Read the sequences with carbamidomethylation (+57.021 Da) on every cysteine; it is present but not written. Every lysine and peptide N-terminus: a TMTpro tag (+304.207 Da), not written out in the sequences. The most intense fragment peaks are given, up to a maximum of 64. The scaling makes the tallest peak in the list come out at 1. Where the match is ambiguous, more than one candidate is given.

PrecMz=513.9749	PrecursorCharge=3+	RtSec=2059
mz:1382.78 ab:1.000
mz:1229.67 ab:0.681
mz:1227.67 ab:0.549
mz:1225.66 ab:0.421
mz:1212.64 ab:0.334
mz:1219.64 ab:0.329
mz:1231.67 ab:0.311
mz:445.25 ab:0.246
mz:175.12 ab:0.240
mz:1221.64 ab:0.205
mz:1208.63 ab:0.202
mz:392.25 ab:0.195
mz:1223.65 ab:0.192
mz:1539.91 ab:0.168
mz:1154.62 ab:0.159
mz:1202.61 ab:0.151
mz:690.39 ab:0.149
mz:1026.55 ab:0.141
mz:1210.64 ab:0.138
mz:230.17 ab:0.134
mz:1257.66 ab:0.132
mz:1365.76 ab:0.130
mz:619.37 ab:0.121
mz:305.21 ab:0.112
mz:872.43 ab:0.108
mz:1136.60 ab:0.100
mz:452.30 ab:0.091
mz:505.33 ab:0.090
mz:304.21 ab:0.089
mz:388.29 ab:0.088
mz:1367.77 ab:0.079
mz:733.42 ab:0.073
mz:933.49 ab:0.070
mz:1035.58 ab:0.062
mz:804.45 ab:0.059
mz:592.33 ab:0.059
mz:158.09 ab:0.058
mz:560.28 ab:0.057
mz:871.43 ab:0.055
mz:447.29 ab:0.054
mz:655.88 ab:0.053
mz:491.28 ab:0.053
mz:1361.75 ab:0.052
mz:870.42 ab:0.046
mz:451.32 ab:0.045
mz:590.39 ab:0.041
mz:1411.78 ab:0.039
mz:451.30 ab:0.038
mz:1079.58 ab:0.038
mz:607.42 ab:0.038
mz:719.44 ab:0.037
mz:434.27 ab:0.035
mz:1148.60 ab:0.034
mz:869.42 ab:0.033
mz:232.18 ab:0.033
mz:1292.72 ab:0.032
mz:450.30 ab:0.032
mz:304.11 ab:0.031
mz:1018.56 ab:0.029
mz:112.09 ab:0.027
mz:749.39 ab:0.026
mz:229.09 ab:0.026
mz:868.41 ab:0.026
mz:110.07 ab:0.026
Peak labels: 175.12 [y1 +R], 607.42 [y2 +K], 304.21 [y2(2+)], 1035.58 [y6], 392.25 [b1 +S], 505.33 [b2 +I], 619.37 [b3 +N], 733.42 [b4 +N], 804.45 [b5 +A], 933.49 [b6 +E], 158.09 [y1-NH3], 590.39 [y2-NH3], 719.44 [y3-NH3], 1018.56 [y6-NH3], 1539.91 [prec], 112.09 [immonium R-NH3], 305.21 [intact tag]
Best match: SINNAEKR (strong)
Mods: only the fixed ones | Formula: C53[13C]14H116N16[15N]4O20 | Monoisotopic mass: 1538.9026 Da | Error: +0.2 ppm | Share of listed intensity explained: 18% | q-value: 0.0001 | Organism: Mus musculus | Neutral mass: 1538.903 Da | Residues the ladder does not order: none

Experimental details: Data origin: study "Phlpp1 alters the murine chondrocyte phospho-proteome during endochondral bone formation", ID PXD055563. Sample species: Mus musculus. Peptides were produced with trypsin as the protease. The data come from Orbitrap Fusion Lumos.